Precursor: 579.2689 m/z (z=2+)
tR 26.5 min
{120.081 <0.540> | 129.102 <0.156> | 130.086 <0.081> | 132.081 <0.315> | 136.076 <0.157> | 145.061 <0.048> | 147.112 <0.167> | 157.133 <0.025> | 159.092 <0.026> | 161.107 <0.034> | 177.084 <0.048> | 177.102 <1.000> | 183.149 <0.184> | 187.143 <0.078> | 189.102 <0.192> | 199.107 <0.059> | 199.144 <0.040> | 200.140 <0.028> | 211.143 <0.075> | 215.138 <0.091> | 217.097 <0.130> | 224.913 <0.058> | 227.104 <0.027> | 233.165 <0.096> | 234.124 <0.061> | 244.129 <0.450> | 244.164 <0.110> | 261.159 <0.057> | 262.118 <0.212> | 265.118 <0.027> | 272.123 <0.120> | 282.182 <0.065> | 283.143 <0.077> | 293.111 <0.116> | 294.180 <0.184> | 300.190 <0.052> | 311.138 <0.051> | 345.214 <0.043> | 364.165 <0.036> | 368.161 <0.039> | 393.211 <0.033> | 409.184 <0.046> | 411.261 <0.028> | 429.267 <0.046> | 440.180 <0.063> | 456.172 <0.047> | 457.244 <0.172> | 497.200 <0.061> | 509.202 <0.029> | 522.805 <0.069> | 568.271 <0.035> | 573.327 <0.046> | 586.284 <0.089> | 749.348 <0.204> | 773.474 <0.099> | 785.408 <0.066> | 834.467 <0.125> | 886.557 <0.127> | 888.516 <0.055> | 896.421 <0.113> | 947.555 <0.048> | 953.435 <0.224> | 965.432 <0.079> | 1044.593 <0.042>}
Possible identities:
1) [Carbamidomethyl]-FGFYEYFK (confidence 0.85)
2) something else (confidence 0.15)
Molecular formula: C60H72N10O14
Explained intensity: 54%
Cleavages seen: 7 of 7
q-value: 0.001
Protein: Mitochondrial phosphate carrier protein 3, mitochondrial (MPT3, Q9FMU6)
Protein positions: 151-158
Order not shown by the fragments: none
Annotated peaks: immonium F (120.081), y1-H2O (129.102), y1-NH3 (130.086), immonium Y (136.076), y1 (147.112), a1 (177.102), a2 (234.124), b2 (262.118), int YE-CO (265.118), int FY-CO (283.143), int YE (293.111), y2 (294.180), int FY (311.138), int GFY (368.161), b3 (409.184), int FYE (440.180), int YEY (456.172), y3 (457.244), int GFYE (497.200), y4-H2O (568.271), y4 (586.284), y5 (749.348), y6 (896.421), y7 (953.435)

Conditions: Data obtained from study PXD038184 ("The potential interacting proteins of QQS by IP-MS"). Source organism: Arabidopsis thaliana. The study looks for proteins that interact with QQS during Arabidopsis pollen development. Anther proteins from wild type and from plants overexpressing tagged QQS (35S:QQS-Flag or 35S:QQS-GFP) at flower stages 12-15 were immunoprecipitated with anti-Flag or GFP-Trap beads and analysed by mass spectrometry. Conditions of this sample: material: anthers; time: flower stage 12-15; extract: immunoprecipitate. Peptides were produced with trypsin as the protease. Mass spectrometer: LTQ. Fragmentation method: HCD.